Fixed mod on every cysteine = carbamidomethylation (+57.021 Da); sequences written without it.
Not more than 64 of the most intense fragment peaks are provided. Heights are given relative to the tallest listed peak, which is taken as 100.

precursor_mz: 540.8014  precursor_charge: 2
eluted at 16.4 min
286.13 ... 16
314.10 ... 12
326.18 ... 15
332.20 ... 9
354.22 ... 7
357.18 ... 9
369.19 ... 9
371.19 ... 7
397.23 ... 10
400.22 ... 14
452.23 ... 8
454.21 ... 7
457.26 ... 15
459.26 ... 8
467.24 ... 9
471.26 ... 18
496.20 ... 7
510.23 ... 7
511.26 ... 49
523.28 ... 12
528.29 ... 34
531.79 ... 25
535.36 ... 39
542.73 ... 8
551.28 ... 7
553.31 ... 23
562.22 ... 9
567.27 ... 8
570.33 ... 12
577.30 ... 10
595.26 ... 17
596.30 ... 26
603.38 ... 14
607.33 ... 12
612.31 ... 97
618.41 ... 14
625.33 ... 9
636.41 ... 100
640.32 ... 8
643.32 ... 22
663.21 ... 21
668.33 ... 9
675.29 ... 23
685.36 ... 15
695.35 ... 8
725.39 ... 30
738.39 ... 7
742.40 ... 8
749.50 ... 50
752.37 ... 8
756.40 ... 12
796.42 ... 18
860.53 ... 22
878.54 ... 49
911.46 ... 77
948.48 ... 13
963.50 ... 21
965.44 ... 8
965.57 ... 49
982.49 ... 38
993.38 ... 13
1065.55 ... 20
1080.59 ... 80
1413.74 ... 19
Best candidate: DSEITFIKK
Confidence: 99%
Modifications: none
Chemical formula: C49H81N11O16
Error: +1.8 ppm
Backbone bonds with an ion: 5 of 8
From protein: Complement C5 (C5, P01031)
Taxon: Homo sapiens
Observed mass: 1079.588 Da
Order not shown by the fragments: F6-K9
Explained peaks: 314.10 is b3-H2O, 535.36 is y4, 618.41 is y5-H2O, 636.41 is y5, 675.29 is b6-H2O, 749.50 is y6, 860.53 is y7-H2O, 878.54 is y7, 965.57 is y8

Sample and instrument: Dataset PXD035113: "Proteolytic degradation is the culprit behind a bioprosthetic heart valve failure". The sample material stems from Homo sapiens. Proteins were cut into peptides with trypsin. MS used: maXis.